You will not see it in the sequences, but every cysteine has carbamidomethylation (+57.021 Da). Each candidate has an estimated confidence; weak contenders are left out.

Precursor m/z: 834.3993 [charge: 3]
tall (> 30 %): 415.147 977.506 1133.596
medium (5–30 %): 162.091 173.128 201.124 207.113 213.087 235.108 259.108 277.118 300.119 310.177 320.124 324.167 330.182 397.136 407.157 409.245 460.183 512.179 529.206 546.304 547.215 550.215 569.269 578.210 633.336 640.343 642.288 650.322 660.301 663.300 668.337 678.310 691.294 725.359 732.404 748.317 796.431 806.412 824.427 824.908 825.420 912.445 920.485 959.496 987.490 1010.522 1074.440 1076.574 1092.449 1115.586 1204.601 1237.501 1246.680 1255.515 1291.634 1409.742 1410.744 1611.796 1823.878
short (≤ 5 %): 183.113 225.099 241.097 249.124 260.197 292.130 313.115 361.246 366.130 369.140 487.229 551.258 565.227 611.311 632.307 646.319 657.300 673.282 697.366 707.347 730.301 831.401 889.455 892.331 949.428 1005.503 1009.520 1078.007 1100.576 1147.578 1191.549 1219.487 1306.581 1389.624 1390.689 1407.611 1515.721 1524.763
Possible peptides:
#1 ISFGDGTPDSDYIGVGSTVSHVYK, high
Modifications: none
Explained intensity: 63%
Bonds covered: 15 of 23
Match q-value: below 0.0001
From protein: Hypothetical lipoprotein (Fjoh_2433, A5FH58)
Taxon: Flavobacterium johnsoniae
Precursor neutral mass: 2500.176 Da
Annotated peaks:
- a2, 173.128
- b2-H2O, 183.113
- b2, 201.124
- int SF-CO, 207.113
- int PD, 213.087
- int SH, 225.099
- int SF, 235.108
- int SFG, 292.130
- int PDS, 300.119
- y2, 310.177
- int FGD, 320.124
- int VSH, 324.167
- b3-H2O, 330.182
- int SDY, 366.130
- int SFGD, 407.157
- y3, 409.245
- int PDSD, 415.147
- int SHVY, 487.229
- y4, 546.304
- int PDSDY, 578.210
- y5, 633.336
- b7-H2O, 660.301
- b7, 678.310
- int PDSDYI, 691.294
- y6, 732.404
- y15++, 806.412
- y17++, 912.445
- y8, 920.485
- y9-H2O, 959.496
- y9, 977.506
- b11-H2O, 1074.440
- y10, 1076.574
- b11, 1092.449
- y11-H2O, 1115.586
- y11, 1133.596
- b12-H2O, 1237.501
- y12, 1246.680
- b12, 1255.515
- b14-H2O, 1407.611
- y13, 1409.742
- y13 isotope, 1410.744
- y14, 1524.763
- y15, 1611.796
- y17, 1823.878

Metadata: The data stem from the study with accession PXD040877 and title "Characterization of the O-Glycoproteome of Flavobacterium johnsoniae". Source species: Flavobacterium johnsoniae UW101. The sample: strain: UW101; extract: SDS-PAGE gel bands, trypsin digest. The peptides come from proteins digested with trypsin. Measurements were performed with Orbitrap Fusion Lumos as the instrument.